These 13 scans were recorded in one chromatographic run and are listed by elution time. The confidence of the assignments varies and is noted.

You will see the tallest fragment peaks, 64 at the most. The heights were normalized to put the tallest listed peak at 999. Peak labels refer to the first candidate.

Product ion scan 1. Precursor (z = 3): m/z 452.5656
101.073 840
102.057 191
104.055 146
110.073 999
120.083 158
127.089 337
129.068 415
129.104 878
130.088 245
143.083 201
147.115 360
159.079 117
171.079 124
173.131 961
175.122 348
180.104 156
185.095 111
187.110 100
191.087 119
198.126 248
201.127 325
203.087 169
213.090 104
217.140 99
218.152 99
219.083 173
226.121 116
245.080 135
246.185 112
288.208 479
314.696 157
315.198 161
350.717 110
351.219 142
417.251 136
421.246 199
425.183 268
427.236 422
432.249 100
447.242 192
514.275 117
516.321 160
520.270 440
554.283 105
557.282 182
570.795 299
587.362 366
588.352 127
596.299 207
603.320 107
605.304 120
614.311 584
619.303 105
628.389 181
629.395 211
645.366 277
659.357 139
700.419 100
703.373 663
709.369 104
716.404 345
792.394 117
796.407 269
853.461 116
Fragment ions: 175.122 is y1 +R, 288.208 is y2 +L, 417.251 is y3 +E, 516.321 is y4 +V, 587.362 is y5 +A, 716.404 is y6 +E, 853.461 is y7 +H, 427.236 is y7 2+, 520.270 is y9 2+ +GE, 570.795 is y10 2+ +T, 614.311 is y11 2+ +S, 129.068 is b2 +GA, 605.304 is y11-H2O 2+, 101.073 is a2, 425.183 is TGEH internal, 102.057 is immonium E, 110.073 is immonium H
Interpretation: GASTGEHEAVELR, very high, 99%
Modifications: none
Precursor mass error: +20.1 ppm
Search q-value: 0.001

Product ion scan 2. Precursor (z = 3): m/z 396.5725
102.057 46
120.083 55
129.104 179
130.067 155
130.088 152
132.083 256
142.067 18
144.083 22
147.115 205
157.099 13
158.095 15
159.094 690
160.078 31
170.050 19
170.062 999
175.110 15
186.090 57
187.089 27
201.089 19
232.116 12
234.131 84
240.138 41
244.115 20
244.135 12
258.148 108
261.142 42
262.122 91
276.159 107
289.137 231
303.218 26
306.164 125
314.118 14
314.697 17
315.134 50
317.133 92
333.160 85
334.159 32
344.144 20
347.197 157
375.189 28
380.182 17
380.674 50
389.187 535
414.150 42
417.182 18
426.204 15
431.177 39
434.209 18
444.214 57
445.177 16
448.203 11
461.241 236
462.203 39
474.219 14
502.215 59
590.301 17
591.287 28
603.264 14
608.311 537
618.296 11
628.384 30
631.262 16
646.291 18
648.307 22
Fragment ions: none
Interpretation: unassigned

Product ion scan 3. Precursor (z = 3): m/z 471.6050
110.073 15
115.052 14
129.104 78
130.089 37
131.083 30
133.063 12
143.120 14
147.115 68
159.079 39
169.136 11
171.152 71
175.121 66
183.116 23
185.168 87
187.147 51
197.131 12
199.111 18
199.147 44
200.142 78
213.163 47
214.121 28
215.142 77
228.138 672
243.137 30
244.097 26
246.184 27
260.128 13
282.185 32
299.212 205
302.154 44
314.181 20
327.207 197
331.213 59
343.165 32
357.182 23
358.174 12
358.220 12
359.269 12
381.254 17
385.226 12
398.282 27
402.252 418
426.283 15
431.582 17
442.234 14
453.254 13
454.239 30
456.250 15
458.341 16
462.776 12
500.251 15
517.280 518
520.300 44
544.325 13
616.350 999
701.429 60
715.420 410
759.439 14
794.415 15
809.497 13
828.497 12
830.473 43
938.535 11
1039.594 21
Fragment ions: 147.115 is y1 +K, 246.184 is y2 +V, 359.269 is y3 +L, 458.341 is y4 +V, 809.497 is y7 +DHV, 938.535 is y8 +E, 1039.594 is y9 +T, 520.300 is y9 2+, 159.079 is b2 +TG, 260.128 is b3 +T, 129.104 is y1-H2O, 130.089 is y1-NH3, 456.250 is b5-H2O, 131.083 is a2, 110.073 is immonium H
Interpretation: TGTITEDHVVLVK as its M+1 isotope, high, 90%
Modifications: none
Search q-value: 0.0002
From protein: Magnesium-transporting ATPase, P-type 1 (mgtA, A0A5F0MDN8)

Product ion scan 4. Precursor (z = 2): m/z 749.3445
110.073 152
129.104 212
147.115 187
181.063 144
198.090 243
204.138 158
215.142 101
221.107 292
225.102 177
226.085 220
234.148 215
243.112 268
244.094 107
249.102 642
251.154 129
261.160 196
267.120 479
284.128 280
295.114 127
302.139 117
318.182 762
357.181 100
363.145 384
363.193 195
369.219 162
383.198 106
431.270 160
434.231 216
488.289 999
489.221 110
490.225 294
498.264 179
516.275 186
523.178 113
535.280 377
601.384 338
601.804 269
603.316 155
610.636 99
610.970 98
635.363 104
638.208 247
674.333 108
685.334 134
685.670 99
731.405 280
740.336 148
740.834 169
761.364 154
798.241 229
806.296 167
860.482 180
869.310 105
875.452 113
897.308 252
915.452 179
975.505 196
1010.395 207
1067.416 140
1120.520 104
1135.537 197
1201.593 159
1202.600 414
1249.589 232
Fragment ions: 147.115 is y1 +K, 204.138 is y2 +G, 261.160 is y3 +G, 318.182 is y4 +G, 431.270 is y5 +L, 488.289 is y6 +G, 860.482 is y9 +C(+57.02)VI, 975.505 is y10 +D, 1135.537 is y11 +C(+57.02), 1249.589 is y12 +N, 249.102 is b2 +E(-18.01)H, 363.145 is b3 +N, 523.178 is b4 +C(+57.02), 638.208 is b5 +D, 798.241 is b6 +C(+57.02), 897.308 is b7 +V, 1010.395 is b8 +I, 1067.416 is b9 +G, 129.104 is y1-H2O, 221.107 is a2, 869.310 is a7, 740.336 is prec-H2O 2+, 740.834 is prec-NH3 2+, 110.073 is immonium H
Interpretation: E(-18.01)HNC(+57.02)DC(+57.02)VIGLGGGK, high, 90%
Modifications: dehydration on E1, carbamidomethylation on C4 and carbamidomethylation on C6
Precursor mass error: +16.3 ppm
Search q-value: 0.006

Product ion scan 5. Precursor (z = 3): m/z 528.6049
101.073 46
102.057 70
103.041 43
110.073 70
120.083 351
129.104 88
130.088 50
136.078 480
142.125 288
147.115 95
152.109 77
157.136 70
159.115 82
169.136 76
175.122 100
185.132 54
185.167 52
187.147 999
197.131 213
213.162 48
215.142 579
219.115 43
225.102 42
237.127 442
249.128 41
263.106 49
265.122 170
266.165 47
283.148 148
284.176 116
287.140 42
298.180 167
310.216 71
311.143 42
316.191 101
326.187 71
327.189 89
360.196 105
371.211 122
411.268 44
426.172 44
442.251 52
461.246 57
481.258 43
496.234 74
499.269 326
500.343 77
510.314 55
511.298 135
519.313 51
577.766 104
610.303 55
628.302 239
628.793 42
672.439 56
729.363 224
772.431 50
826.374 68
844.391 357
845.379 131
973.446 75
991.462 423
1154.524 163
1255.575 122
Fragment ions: 147.115 is y1 +K, 284.176 is y2 +H, 371.211 is y3 +S, 442.251 is y4 +A, 499.269 is y5 +G, 729.363 is y7 +TE, 844.391 is y8 +D, 991.462 is y9 +F, 496.234 is y9 2+, 1154.524 is y10 +Y, 577.766 is y10 2+, 1255.575 is y11 +T, 215.142 is b2 +IT, 129.104 is y1-H2O, 130.088 is y1-NH3, 266.165 is y2-H2O, 481.258 is y5-H2O, 610.303 is y6-H2O, 826.374 is y8-H2O, 973.446 is y9-H2O, 197.131 is b2-H2O, 310.216 is b3-H2O, 411.268 is b4-H2O, 187.147 is a2, 225.102 is SH internal, 237.127 is TY-CO internal, 263.106 is FD internal, 265.122 is TY internal, 283.148 is YF-CO internal, 298.180 is TLT-H2O internal, 311.143 is YF internal, 316.191 is TLT internal, 426.172 is YFD internal, 102.057 is immonium E, 110.073 is immonium H, 120.083 is immonium F, 136.078 is immonium Y
Interpretation: ITLTYFDTEGASHK as its M+1 isotope, very high, 99%
Modifications: none
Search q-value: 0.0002
From protein: Peptide deformylase (def, A0A7Z8CXL8)

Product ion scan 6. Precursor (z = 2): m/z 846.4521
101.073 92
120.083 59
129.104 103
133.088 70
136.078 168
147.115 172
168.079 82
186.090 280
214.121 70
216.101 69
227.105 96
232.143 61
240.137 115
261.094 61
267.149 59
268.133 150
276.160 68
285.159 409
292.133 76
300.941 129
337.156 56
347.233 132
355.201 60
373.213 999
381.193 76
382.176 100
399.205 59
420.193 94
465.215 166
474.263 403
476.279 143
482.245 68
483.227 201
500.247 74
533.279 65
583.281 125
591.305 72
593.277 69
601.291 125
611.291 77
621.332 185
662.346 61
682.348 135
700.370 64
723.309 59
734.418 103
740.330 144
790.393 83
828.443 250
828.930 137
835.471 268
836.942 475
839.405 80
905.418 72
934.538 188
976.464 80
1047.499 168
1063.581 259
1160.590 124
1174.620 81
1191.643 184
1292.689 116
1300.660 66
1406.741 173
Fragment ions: 147.115 is y1 +K, 276.160 is y2 +E, 373.213 is y3 +P, 474.263 is y4 +T, 621.332 is y5 +F, 734.418 is y6 +L, 835.471 is y7 +T, 934.538 is y8 +V, 1063.581 is y9 +E, 1191.643 is y10 +Q, 1292.689 is y11 +T, 1406.741 is y12 +N, 186.090 is b2 +QG, 285.159 is b3 +V, 399.205 is b4 +N, 129.104 is y1-H2O, 355.201 is y3-H2O, 1174.620 is y10-NH3, 168.079 is b2-H2O, 267.149 is b3-H2O, 268.133 is b3-NH3, 381.193 is b4-H2O, 382.176 is b4-NH3, 482.245 is b5-H2O, 483.227 is b5-NH3, 611.291 is b6-NH3, 740.330 is b7-NH3, 839.405 is b8-NH3, 101.073 is a1, 836.942 is prec-H2O 2+, 214.121 is VN internal, 216.101 is NT internal, 227.105 is PE internal, 120.083 is immonium F
Interpretation: QGVNTQEVTLFTPEK as its M+1 isotope, very high, 99%
Modifications: none
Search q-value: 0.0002

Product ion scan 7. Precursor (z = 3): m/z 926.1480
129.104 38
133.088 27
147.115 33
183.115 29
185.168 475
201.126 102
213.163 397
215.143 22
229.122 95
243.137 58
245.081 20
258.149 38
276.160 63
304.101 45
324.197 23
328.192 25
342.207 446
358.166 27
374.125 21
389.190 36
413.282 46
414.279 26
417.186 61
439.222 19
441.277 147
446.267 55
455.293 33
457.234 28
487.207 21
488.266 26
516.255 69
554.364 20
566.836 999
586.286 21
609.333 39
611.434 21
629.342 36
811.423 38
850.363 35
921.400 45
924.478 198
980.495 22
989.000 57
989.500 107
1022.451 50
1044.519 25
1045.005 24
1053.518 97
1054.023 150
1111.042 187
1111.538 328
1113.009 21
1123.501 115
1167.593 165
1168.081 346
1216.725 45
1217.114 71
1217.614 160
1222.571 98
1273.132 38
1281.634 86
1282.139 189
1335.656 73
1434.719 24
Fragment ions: 147.115 is y1 +K, 276.160 is y2 +E, 446.267 is y4 +GI, 609.333 is y5 +Y, 811.423 is y14 2+, 924.478 is y16 2+ +PE, 989.000 is y17 2+ +E, 1053.518 is y18 2+ +E, 1111.042 is y19 2+ +D, 1217.114 is y21 2+ +VL, 1281.634 is y22 2+ +E, 213.163 is b2 +VI, 342.207 is b3 +E, 441.277 is b4 +V, 554.364 is b5 +L, 129.104 is y1-H2O, 258.149 is y2-H2O, 980.495 is y17-NH3 2+, 1044.519 is y18-H2O 2+, 1045.005 is y18-NH3 2+, 1273.132 is y22-NH3 2+, 324.197 is b3-H2O, 185.168 is a2, 413.282 is a4, 328.192 is VLD internal, 358.166 is LDE internal, 374.125 is DEE internal, 455.293 is IEVL internal, 457.234 is EVLD internal, 989.500 is y17 2+ iso1, 1054.023 is y18 2+ iso1, 1111.538 is y19 2+ iso1, 1217.614 is y21 2+ iso1, 1282.139 is y22 2+ iso1
Interpretation: VIEVLDEEPEVERPTVEAMYGIEK as its M+2 isotope, very high, 99%
Modifications: none
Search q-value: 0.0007
From protein: Multidrug ABC transporter permease (CKN69_12895, A0A7Z8CXI7)

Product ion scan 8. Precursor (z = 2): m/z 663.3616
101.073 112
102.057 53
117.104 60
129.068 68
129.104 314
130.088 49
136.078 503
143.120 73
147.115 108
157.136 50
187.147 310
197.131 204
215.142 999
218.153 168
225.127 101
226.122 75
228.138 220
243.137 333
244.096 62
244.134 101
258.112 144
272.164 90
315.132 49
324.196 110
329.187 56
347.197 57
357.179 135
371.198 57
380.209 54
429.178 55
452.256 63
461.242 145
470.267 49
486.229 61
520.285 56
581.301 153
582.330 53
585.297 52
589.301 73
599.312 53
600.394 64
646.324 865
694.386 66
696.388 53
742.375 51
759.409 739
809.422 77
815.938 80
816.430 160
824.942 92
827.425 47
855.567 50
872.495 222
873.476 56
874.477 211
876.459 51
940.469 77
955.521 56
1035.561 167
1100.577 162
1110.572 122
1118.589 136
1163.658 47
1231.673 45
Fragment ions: 809.422 is y6, 940.469 is y7 +M, 1110.572 is y9 +GL, 215.142 is b2 +TL, 272.164 is b3 +G, 197.131 is b2-H2O, 187.147 is a2, 101.073 is immonium Q, 102.057 is immonium E, 136.078 is immonium Y
Interpretation: TLGLMQTLYER as its M+1 isotope, low, 60%; else another sequence or form, low, 40%

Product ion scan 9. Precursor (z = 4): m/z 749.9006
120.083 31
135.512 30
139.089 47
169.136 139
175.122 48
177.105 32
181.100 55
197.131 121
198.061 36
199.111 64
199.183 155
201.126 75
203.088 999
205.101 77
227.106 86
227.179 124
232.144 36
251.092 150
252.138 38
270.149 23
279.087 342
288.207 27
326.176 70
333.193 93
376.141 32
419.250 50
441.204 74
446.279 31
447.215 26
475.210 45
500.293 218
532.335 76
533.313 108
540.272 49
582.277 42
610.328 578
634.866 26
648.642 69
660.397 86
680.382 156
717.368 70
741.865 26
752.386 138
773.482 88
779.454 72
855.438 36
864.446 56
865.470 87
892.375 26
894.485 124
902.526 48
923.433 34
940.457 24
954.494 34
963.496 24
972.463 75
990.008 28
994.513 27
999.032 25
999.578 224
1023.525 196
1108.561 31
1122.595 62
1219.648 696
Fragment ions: 175.122 is y1 +R, 288.207 is y2 +L, 419.250 is y3 +M, 532.335 is y4 +L, 660.397 is y5 +Q, 773.482 is y6 +L, 902.526 is y7 +E, 999.578 is y8 +P, 500.293 is y8 2+, 634.866 is y11 2+ +PTA, 227.179 is b2 +II, 864.446 is b16 2+, 963.496 is b18 2+ +PT, 855.438 is b16-H2O 2+, 954.494 is b18-H2O 2+, 990.008 is b19-H2O 2+, 199.183 is a2
Interpretation: IIVGATHENDKGYDLTPTAPELQLMLR as its M+1 isotope, high, 85%; else IIVGATHEN(+0.98)DKGYDLTPTAPELQLMLR, very low, 5%
Modifications: none
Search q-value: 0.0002
From protein: FAD-dependent oxidoreductase (CKN69_07200, A0A2R8A375)

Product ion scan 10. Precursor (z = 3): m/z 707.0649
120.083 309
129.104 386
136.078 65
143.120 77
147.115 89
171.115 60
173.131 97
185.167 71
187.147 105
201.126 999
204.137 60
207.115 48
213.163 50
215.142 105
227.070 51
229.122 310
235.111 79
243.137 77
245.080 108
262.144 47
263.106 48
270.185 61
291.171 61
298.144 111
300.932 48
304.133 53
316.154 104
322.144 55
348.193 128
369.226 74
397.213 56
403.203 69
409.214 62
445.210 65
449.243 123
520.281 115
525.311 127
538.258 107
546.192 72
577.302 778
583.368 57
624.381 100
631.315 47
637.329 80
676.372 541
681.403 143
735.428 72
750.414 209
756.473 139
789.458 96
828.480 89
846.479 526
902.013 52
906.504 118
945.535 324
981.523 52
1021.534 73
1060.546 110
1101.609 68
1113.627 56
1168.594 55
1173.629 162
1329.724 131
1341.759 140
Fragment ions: 147.115 is y1 +K, 204.137 is y2 +G, 291.171 is y3 +S, 348.193 is y4 +G, 449.243 is y5 +T, 520.281 is y6 +A, 577.302 is y7 +G, 676.372 is y8 +V, 789.458 is y9 +I, 846.479 is y10 +G, 1341.759 is y15, 735.428 is y16 2+ +K, 828.480 is y18 2+ +SV, 902.013 is y19 2+ +F, 229.122 is b2 +DI, 316.154 is b3 +S, 1060.546 is b10, 1173.629 is b11 +L, 1329.724 is b13 +VG, 129.104 is y1-H2O, 298.144 is b3-H2O, 445.210 is b4-H2O, 631.315 is b6-H2O, 201.126 is a2, 143.120 is GI-CO internal, 171.115 is GI internal, 185.167 is LV-CO internal, 207.115 is SF-CO internal, 213.163 is LV internal, 215.142 is EL-CO internal, 235.111 is SF internal, 243.137 is EL internal, 270.185 is LVG internal, 304.133 is SFS-H2O internal, 322.144 is SFS internal, 397.213 is PGEL internal, 120.083 is immonium F
Interpretation: DISFSVKPGELVGIVGATGSGK as its M+1 isotope, very high, 99%
Modifications: none
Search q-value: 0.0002
From protein: ABC transporter ATP-binding protein/permease (MX635_11705, A0AAW8RHD1)

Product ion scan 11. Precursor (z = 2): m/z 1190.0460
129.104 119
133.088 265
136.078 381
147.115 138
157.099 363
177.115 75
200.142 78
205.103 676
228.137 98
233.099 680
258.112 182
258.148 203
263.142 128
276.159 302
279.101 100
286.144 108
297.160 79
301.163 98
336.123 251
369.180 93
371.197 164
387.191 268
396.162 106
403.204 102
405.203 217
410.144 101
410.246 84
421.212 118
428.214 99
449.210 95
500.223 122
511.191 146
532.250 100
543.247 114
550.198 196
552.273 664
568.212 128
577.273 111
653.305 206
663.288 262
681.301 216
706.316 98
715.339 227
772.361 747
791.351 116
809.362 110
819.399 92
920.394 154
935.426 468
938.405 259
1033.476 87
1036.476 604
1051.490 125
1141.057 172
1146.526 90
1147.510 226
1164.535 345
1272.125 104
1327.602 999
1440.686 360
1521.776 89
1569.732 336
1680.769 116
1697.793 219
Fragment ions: 147.115 is y1 +K, 276.159 is y2 +E, 405.203 is y3 +E, 552.273 is y4 +F, 715.339 is y5 +Y, 772.361 is y6 +G, 935.426 is y7 +Y, 1036.476 is y8 +T, 1164.535 is y9 +Q, 1327.602 is y10 +Y, 1440.686 is y11 +I, 1569.732 is y12 +E, 1697.793 is y13 +Q, 233.099 is b2 +TM, 396.162 is b3 +Y, 511.191 is b4 +D, 568.212 is b5 +G, 681.301 is b6 +L, 809.362 is b7 +Q, 938.405 is b8 +E, 1051.490 is b9 +I, 129.104 is y1-H2O, 258.148 is y2-H2O, 387.191 is y3-H2O, 1146.526 is y9-H2O, 1147.510 is y9-NH3, 1680.769 is y13-NH3, 550.198 is b5-H2O, 663.288 is b6-H2O, 791.351 is b7-H2O, 920.394 is b8-H2O, 1033.476 is b9-H2O, 205.103 is a2, 653.305 is a6, 258.112 is QE internal, 279.101 is YD internal, 286.144 is DGL internal, 336.123 is YDG internal, 371.197 is LQE internal, 410.144 is MYD internal, 449.210 is YDGL internal, 136.078 is immonium Y
Interpretation: TMYDGLQEIYQTYGYFEEK as its M+1 isotope, very high, 99%
Modifications: none
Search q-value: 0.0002

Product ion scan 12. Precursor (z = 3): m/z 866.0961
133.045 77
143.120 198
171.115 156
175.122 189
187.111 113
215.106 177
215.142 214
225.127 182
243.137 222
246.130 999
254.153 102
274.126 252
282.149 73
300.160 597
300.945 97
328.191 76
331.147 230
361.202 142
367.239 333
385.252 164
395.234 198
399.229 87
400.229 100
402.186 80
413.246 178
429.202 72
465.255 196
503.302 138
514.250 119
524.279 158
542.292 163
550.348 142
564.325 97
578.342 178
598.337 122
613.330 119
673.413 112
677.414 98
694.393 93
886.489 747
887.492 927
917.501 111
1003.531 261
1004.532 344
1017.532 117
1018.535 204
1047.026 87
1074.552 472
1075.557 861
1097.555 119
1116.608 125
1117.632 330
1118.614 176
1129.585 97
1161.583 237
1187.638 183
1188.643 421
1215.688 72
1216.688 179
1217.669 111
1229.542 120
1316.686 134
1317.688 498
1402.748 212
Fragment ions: 175.122 is y1 +R, 1229.542 is y10, 1047.026 is y19 2+, 1097.555 is y20 2+ +T, 1161.583 is y22 2+ +GA, 274.126 is b2 +C(+57.02)I, 331.147 is b3 +G, 402.186 is b4 +A, 1129.585 is y22-CH4SO 2+, 133.045 is a1, 246.130 is a2
Interpretation: C(+57.02)IGATGIISVASHVLGNEM(+15.99)AEMYR as its M+1 isotope, low, 45%; else C(+57.02)IGATGIISVASHVLGNEMAEM(+15.99)YR as its M+1 isotope, very low, 25%; else another sequence or form, very low, 30%

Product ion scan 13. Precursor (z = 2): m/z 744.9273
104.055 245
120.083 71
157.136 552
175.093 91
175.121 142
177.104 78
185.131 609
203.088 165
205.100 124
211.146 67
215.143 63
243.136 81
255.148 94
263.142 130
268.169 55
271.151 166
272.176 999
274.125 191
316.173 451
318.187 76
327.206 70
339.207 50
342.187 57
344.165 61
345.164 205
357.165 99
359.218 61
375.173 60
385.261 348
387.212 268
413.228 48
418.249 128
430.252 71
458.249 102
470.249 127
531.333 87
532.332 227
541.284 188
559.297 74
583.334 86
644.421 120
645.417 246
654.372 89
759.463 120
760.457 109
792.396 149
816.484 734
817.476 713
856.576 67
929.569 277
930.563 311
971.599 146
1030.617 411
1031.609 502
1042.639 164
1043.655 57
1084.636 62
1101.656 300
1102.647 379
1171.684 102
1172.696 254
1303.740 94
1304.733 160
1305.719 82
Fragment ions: 175.121 is y1 +R, 418.249 is y4 +GVS, 531.333 is y5 +L, 644.421 is y6 +L, 856.576 is y8 +IV, 971.599 is y9 +D, 1042.639 is y10 +A, 1171.684 is y11 +E, 205.100 is b2 +GF, 318.187 is b3 +L, 177.104 is a2, 120.083 is immonium F
Interpretation: GFLEADIVLLGVSR, high, 90%
Modifications: none
Precursor mass error: +3.5 ppm
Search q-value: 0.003

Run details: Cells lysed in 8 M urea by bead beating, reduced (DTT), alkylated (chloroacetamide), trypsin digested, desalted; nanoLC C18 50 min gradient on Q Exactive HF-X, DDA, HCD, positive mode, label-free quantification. The peptides result from digestion with trypsin. Acquisition: HCD on Q Exactive HF-X.